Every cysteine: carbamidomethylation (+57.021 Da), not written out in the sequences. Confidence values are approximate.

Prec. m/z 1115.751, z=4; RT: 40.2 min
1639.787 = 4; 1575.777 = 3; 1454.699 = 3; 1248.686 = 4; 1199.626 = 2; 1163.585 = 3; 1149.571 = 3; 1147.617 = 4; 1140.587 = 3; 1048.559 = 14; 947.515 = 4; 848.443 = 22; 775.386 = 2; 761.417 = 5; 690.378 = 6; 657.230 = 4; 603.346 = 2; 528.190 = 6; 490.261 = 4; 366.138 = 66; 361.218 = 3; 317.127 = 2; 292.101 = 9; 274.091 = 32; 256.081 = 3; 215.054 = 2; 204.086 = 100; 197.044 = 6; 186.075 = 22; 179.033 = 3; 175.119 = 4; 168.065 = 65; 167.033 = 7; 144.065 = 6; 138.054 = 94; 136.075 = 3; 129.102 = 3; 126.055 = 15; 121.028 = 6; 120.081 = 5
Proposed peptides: unidentified
Neutral mass: 4458.975 Da

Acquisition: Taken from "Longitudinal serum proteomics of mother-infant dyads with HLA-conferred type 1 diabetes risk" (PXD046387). organism=Homo sapiens. The proteins had been digested by trypsin. Instrument: Q Exactive HF (fragmentation by HCD).